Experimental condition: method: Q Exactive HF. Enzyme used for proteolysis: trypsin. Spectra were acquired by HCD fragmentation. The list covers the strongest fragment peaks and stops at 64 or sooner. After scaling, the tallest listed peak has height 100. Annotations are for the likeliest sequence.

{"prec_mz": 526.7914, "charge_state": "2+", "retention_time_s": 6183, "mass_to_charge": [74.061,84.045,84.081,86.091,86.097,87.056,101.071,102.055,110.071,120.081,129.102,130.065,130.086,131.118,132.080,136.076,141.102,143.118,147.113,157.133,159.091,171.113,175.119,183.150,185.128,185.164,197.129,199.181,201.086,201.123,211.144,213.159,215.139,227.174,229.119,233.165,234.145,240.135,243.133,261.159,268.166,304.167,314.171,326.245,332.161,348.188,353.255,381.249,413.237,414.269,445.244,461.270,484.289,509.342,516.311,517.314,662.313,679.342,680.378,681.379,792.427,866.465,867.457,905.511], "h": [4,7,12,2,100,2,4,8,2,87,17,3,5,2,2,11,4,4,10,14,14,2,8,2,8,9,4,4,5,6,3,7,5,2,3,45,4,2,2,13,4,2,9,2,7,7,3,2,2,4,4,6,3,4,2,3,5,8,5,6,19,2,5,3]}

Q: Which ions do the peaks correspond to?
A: 147.113 (y1) | 234.145 (y2) | 348.188 (y3) | 461.270 (y4) | 679.342 (y5) | 792.427 (y6) | 905.511 (y7) | 261.159 (b2) | 129.102 (y1-H2O) | 130.086 (y1-NH3) | 662.313 (y5-NH3) | 233.165 (a2) | 199.181 (int LL-CO) | 227.174 (int LL) | 304.167 (int LW(+31.99)-CO) | 332.161 (int LW(+31.99)) | 445.244 (int LLW(+31.99)) | 84.081 (Imm-K-NH3) | 86.097 (Imm-L/I) | 87.056 (Imm-N) | 120.081 (Imm-F) | 159.091 (Imm-W)

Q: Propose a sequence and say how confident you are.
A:
* FLLW(+31.99)LNSK	90%

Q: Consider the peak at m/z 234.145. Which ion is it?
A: m/z 234.145 = y2; the last 2 residues (SK), charge 1+.

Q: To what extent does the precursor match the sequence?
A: Error in ppm: -1.9 (calculated m/z 526.7924).

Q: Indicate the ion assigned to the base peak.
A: The ion Imm-L/I accounts for m/z 86.097: the immonium ion of leucine or isoleucine.